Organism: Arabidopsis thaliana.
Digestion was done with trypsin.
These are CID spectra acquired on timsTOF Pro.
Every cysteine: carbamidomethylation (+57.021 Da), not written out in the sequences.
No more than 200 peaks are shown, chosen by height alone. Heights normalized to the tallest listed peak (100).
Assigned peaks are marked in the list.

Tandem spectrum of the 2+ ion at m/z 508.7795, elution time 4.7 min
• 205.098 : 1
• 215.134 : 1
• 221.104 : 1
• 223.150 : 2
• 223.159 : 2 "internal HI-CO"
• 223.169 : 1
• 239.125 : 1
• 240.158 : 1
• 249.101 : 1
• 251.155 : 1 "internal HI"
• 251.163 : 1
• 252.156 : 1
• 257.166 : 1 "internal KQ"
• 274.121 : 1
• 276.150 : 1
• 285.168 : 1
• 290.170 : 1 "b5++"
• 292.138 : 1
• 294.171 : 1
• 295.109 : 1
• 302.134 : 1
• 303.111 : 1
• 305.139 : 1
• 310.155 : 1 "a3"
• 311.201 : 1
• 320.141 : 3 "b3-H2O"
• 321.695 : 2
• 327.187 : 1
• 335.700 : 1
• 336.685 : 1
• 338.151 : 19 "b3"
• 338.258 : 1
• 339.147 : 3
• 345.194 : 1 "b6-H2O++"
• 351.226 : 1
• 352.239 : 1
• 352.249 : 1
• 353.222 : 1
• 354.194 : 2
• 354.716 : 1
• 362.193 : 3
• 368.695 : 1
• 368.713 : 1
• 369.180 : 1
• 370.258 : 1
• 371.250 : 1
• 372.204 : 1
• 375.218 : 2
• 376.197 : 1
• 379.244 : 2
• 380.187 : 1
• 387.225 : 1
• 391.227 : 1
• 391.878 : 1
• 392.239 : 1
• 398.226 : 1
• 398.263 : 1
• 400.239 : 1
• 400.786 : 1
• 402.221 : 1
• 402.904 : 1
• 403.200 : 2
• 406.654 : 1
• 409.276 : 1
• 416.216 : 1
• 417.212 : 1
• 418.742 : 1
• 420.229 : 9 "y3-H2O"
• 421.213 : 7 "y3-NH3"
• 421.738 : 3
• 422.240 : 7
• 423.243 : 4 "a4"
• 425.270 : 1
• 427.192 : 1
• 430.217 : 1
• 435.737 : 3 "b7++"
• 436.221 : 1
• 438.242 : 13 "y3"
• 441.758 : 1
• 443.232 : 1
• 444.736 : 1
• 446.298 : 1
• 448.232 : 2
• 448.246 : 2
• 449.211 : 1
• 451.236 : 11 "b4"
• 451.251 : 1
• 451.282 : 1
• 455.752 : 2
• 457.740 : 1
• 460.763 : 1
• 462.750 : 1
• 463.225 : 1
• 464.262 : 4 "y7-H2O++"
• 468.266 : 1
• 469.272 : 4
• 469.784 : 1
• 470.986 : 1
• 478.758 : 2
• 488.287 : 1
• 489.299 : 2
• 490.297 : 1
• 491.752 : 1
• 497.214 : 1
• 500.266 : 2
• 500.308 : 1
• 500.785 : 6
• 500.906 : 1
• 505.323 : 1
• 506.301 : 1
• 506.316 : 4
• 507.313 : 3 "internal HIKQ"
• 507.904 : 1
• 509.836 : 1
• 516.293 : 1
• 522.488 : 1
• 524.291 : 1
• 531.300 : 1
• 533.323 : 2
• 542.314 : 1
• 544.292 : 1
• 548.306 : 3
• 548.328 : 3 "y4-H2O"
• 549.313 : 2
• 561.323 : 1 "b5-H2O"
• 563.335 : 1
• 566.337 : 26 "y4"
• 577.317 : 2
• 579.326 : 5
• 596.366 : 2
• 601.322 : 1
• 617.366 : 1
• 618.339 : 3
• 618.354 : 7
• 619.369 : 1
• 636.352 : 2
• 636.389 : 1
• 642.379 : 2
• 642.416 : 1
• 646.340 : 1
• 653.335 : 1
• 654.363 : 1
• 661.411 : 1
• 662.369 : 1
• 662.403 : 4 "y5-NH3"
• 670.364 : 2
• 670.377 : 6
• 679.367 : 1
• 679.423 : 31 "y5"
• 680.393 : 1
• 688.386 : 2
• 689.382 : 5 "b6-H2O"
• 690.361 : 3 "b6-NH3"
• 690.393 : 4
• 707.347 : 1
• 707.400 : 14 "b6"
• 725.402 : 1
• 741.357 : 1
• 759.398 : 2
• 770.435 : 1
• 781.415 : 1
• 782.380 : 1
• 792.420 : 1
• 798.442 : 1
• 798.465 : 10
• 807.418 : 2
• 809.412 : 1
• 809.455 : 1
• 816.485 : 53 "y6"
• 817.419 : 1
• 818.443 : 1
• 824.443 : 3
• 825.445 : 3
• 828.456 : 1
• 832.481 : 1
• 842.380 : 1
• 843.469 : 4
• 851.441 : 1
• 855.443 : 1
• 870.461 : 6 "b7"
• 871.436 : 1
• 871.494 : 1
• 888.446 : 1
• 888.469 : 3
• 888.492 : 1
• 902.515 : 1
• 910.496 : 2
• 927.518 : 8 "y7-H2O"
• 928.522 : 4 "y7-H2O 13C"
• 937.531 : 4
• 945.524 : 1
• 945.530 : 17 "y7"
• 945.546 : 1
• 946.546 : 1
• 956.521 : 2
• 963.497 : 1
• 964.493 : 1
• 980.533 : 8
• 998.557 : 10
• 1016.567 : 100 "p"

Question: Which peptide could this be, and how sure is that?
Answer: AEHIKQYK
Confidence: 0.99

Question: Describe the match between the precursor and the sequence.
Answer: The deviation from the calculated m/z of 508.7798 is -0.6 ppm.

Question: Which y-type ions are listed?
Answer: y3, y4, y5, y6 and y7.

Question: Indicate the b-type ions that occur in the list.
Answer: b3, b4, b5, b6 and b7.

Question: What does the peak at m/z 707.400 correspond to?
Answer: Identity of m/z 707.400: b6 - the first 6 residues (AEHIKQ), charge 1+.